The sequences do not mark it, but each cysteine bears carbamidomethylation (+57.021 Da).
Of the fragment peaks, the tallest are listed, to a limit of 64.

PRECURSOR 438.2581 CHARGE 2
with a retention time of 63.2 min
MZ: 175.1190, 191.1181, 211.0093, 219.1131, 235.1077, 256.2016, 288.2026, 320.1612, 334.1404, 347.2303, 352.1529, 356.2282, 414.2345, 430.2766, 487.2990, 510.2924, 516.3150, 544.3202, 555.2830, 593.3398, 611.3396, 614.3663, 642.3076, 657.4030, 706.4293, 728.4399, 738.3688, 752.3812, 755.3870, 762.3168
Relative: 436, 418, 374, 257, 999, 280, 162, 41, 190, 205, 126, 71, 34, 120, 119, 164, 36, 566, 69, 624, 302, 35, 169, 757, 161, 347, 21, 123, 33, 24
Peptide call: FALGNVVR
Estimated confidence: 0.99
Mods: none | Elemental formula: C40H66N12O10 | Theoretical neutral mass: 874.5025 Da | Precursor error: -1.0 ppm | Matched intensity: 41% | Bond coverage: 5 of 7 | From protein: Apolipoprotein B-100 (LOC106571178, A0A1S3M854) | Taxon: Salmo salar | Neutral mass: 874.502 Da | Order not fixed by the main ion series: N5-V7
Peak annotations: 175.1190 is y1, 487.2990 is y4, 544.3202 is y5, 657.4030 is y6, 728.4399 is y7, 219.1131 is b2, 356.2282 is y3-NH3, 191.1181 is a2

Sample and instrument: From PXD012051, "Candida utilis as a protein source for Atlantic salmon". The analysed material came from Salmo salar. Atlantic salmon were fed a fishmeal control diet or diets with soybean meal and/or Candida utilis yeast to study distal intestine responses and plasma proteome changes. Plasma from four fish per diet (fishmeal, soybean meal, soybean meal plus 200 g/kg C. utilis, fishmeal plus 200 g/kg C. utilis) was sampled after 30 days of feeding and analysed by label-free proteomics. The sample: material: blood plasma. Proteins were proteolysed with trypsin. Spectra from Q Exactive.